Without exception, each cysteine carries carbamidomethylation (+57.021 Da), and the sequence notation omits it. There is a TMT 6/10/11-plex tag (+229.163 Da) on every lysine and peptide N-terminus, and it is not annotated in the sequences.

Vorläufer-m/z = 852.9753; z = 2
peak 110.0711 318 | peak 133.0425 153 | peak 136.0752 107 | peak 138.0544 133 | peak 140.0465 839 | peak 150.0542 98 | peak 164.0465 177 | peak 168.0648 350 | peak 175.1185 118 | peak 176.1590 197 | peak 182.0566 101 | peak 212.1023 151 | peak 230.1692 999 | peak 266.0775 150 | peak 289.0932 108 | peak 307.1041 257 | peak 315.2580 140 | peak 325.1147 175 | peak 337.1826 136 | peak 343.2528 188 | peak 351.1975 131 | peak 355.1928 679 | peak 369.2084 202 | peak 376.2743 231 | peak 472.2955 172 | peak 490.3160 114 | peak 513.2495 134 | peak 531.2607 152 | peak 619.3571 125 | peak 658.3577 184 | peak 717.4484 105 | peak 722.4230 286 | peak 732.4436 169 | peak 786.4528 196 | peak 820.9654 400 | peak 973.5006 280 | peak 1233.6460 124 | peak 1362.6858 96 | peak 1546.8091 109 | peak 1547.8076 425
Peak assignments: 619.3571: y(3); 732.4436: y(4); 1233.6460: y(9); 1362.6858: y(10); 343.2528: b(1); 472.2955: b(2); 658.3577: b(4); 973.5006: b(7); 722.4230: b(9)²⁺; 786.4528: b(10)²⁺; 315.2580: a(1); 230.1692: cleaved tag
Suggested sequence: LEGEISDLKQD
Confidence in the match: high
Modified residues: only the fixed ones | Molecular formula: C68[13C]8H127N15[15N]2O26 | Error: +0.8 ppm | Bond coverage: 7 of 10 | From protein: Myosin motor domain-containing protein (NEMVEDRAFT_v1g60683, A7RUF8) | Organism: Nematostella vectensis | Measured neutral mass: 1703.936 Da | Specificity: one end was not made by the enzyme

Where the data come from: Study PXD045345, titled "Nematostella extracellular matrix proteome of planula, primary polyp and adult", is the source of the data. The origin of the sample is Nematostella vectensis. The digestion used trypsin. MS instrument: Q Exactive.